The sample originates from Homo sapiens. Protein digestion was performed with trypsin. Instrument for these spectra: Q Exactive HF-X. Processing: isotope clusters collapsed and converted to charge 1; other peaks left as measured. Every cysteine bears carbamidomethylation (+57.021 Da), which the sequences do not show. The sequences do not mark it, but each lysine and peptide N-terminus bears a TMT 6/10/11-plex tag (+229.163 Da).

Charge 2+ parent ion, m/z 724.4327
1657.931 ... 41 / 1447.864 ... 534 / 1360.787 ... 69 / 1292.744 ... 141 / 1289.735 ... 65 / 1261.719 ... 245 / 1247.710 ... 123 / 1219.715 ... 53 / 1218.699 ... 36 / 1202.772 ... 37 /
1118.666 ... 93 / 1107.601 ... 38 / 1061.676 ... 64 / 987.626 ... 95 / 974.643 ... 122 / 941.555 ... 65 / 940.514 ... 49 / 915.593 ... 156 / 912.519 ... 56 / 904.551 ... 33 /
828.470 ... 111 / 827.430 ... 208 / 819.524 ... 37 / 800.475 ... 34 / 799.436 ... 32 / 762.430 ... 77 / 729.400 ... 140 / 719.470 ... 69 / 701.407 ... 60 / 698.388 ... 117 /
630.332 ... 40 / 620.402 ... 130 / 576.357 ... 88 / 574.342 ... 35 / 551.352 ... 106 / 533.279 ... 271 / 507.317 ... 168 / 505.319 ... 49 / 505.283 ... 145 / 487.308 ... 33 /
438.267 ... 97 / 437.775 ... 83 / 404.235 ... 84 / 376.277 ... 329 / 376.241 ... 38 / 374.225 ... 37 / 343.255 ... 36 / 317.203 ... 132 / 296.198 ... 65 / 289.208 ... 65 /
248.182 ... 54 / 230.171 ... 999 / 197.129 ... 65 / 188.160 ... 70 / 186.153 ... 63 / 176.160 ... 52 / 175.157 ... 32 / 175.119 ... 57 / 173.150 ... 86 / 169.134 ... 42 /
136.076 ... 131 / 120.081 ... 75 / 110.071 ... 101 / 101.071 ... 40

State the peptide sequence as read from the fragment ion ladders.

The precursor's neutral mass is 1446.851 Da, given m/z 724.4327 and charge 2+.

Start at 19.018 (water plus a proton) and follow the y series from the C-terminus:
y1 376.277: +357.259 = K(+229.16)
y2 507.317: +131.040 = M
y3 620.402: +113.085 = L/I
y4 719.470: +99.068 = V
y6 915.593: +196.123 = possibly P + V
From the last y ion to the intact peptide (MH+): 532.27 = residues not identified by this step

The b ladder begins at 1.007 (a proton) and is read from the N-terminus:
b1 317.203: +316.196 = S with the terminal +229.16
b2 404.235: +87.032 = S
b3 533.279: +129.044 = E
b4 630.332: +97.053 = P
b5 729.400: +99.068 = V
b6 828.470: +99.070 = V
b7 941.555: +113.085 = L/I
Going from the last b ion to the whole peptide (MH+ minus water): 488.29 = possibly K(+229.16) + M

With a calculated mass of 1446.852 Da, SSEPVVIMK is the matched peptide. The masses do not tell L from I, so that choice is not read from the ladders.

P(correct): 99%
Marked peaks: 376.277 y1, 507.317 y2, 620.402 y3, 719.470 y4, 915.593 y6, 317.203 b1, 404.235 b2, 533.279 b3, 630.332 b4, 729.400 b5, 828.470 b6, 941.555 b7, 289.208 a1, 376.241 a2, 505.283 a3, 701.407 a5, 800.475 a6, 1447.864 p, 296.198 internal PVV, 230.171 cleaved tag